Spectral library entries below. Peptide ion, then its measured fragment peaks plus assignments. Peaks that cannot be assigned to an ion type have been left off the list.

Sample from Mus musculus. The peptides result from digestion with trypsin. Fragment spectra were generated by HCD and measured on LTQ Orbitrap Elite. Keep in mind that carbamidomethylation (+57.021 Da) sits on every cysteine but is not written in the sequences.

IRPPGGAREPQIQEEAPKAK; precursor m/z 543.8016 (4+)
m/z 129.102 intensiteit 57 [y1-H2O]
m/z 130.086 intensiteit 14 [y1-NH3]
m/z 147.113 intensiteit 26 [y1]
m/z 175.119 intensiteit 10 [b3-H2O++]
m/z 218.150 intensiteit 7 [y2]
m/z 253.165 intensiteit 15 [b2-NH3]
m/z 258.145 intensiteit 17 [y7+++]
m/z 270.193 intensiteit 10 [b2]
m/z 297.192 intensiteit 6 [int APK]
m/z 313.187 intensiteit 9 [y6-H2O++]
m/z 353.180 intensiteit 8 [int IQE-H2O]
m/z 371.192 intensiteit 9 [int IQE]
m/z 387.216 intensiteit 6 [b11+++]
m/z 443.296 intensiteit 29 [y4]
m/z 467.766 intensiteit 13 [b9++]
m/z 514.334 intensiteit 12 [y5]
m/z 516.289 intensiteit 9 [b10++]
m/z 580.319 intensiteit 100 [b11++]
m/z 636.861 intensiteit 27 [b12++]
m/z 643.375 intensiteit 10 [y6]
m/z 700.890 intensiteit 12 [b13++]
m/z 772.421 intensiteit 18 [y7]
m/z 883.452 intensiteit 8 [y8-NH3]
Confidence: secure, 99%

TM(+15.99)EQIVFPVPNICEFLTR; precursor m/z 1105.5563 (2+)
m/z 120.081 intensiteit 2 [immonium F]
m/z 169.133 intensiteit 2 [int PV-CO]
m/z 175.118 intensiteit 4 [y1]
m/z 185.091 intensiteit 3 [b2-CH4SO]
m/z 197.127 intensiteit 2 [int PV]
m/z 212.102 intensiteit 3 [int PN]
m/z 214.154 intensiteit 2 [int QI-CO]
m/z 231.079 intensiteit 4 [b2-H2O]
m/z 240.097 intensiteit 4 [int EQ-H2O]
m/z 242.149 intensiteit 4 [int QI]
m/z 249.089 intensiteit 30 [b2]
m/z 258.107 intensiteit 8 [int EQ]
m/z 259.073 intensiteit 2 [int M(+15.99)E-H2O]
m/z 276.165 intensiteit 3 [y2]
m/z 277.084 intensiteit 8 [int M(+15.99)E]
m/z 314.132 intensiteit 3 [b3-CH4SO]
m/z 325.185 intensiteit 5 [int PNI]
m/z 341.216 intensiteit 3 [int QIV]
m/z 353.180 intensiteit 5 [int EQI-H2O]
m/z 360.120 intensiteit 3 [b3-H2O]
m/z 371.191 intensiteit 7 [int EQI]
m/z 378.131 intensiteit 19 [b3]
m/z 387.129 intensiteit 2 [int M(+15.99)EQ-H2O]
m/z 389.249 intensiteit 2 [y3]
m/z 405.141 intensiteit 12 [int M(+15.99)EQ]
m/z 442.192 intensiteit 6 [b4-CH4SO]
m/z 470.259 intensiteit 3 [int EQIV]
m/z 478.194 intensiteit 3 [a4]
m/z 488.179 intensiteit 6 [b4-H2O]
m/z 506.189 intensiteit 41 [b4]
m/z 518.224 intensiteit 5 [int M(+15.99)EQI]
m/z 536.318 intensiteit 6 [y4]
m/z 555.274 intensiteit 5 [b5-CH4SO]
m/z 575.282 intensiteit 2 [y9++]
m/z 591.278 intensiteit 9 [a5]
m/z 601.262 intensiteit 10 [b5-H2O]
m/z 602.252 intensiteit 6 [b5-NH3]
m/z 619.273 intensiteit 24 [b5]
m/z 654.346 intensiteit 4 [b6-CH4SO]
m/z 690.348 intensiteit 3 [a6]
m/z 700.330 intensiteit 7 [b6-H2O]
m/z 718.341 intensiteit 12 [b6]
m/z 746.879 intensiteit 2 [y12++]
m/z 801.409 intensiteit 3 [b7-CH4SO]
m/z 825.388 intensiteit 4 [y6]
m/z 847.397 intensiteit 3 [b7-H2O]
m/z 865.408 intensiteit 5 [b7]
m/z 938.472 intensiteit 2 [y7]
m/z 1132.539 intensiteit 2 [y9-NH3]
m/z 1149.567 intensiteit 41 [y9]
m/z 1248.637 intensiteit 4 [y10]
m/z 1328.652 intensiteit 2 [y11-NH3]
m/z 1345.687 intensiteit 100 [y11]
m/z 1475.734 intensiteit 3 [y12-NH3]
m/z 1492.754 intensiteit 56 [y12]
m/z 1591.824 intensiteit 30 [y13]
m/z 1704.909 intensiteit 6 [y14]
Confidence: secure, 99%

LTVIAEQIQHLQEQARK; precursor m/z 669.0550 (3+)
m/z 129.104 intensiteit 75 [y1-H2O]
m/z 130.088 intensiteit 11 [y1-NH3]
m/z 147.115 intensiteit 15 [y1]
m/z 187.147 intensiteit 44 [a2]
m/z 197.131 intensiteit 42 [b2-H2O]
m/z 215.142 intensiteit 42 [b2]
m/z 296.201 intensiteit 61 [b3-H2O]
m/z 314.212 intensiteit 14 [b3]
m/z 631.358 intensiteit 11 [y5]
m/z 681.380 intensiteit 15 [y11-NH3++]
m/z 689.890 intensiteit 10 [y11++]
m/z 690.390 intensiteit 14 [y11++ isotope]
m/z 754.414 intensiteit 26 [y12++]
m/z 759.419 intensiteit 23 [y6]
m/z 781.418 intensiteit 16 [y13-NH3++]
m/z 789.931 intensiteit 100 [y13++]
m/z 846.475 intensiteit 64 [y14++]
m/z 872.510 intensiteit 21 [y7]
m/z 896.011 intensiteit 43 [y15++]
m/z 1009.563 intensiteit 26 [y8]
m/z 1137.630 intensiteit 18 [y9]
Confidence: probable, 90%